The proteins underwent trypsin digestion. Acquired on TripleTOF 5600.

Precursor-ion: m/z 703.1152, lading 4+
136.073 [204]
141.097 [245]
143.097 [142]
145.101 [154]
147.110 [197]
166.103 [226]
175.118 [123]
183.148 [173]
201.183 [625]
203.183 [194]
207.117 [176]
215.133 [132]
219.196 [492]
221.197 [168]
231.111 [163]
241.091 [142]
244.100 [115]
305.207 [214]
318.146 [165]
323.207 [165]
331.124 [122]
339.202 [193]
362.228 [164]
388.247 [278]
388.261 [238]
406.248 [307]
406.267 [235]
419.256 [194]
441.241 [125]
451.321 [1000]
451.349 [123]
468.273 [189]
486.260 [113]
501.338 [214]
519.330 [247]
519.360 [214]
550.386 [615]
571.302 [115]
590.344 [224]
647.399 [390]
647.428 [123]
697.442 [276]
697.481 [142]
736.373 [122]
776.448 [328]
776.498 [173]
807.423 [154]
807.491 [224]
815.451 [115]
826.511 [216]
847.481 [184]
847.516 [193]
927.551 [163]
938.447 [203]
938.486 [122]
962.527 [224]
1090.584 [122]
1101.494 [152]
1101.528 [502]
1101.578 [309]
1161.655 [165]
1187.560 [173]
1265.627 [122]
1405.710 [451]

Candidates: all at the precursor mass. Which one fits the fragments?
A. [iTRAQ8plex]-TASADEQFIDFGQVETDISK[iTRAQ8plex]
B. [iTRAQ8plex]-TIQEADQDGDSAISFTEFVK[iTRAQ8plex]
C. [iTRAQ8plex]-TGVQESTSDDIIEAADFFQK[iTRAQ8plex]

B, [iTRAQ8plex]-TIQEADQDGDSAISFTEFVK[iTRAQ8plex].

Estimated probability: 0.99
Annotation:
451.32 → y1
550.39 → y2
697.44 → y3
826.51 → y4
927.55 → y5
1161.66 → y7
406.27 → b1
647.40 → b3
776.45 → b4
847.48 → b5
962.53 → b6
1090.58 → b7
501.34 → b2-18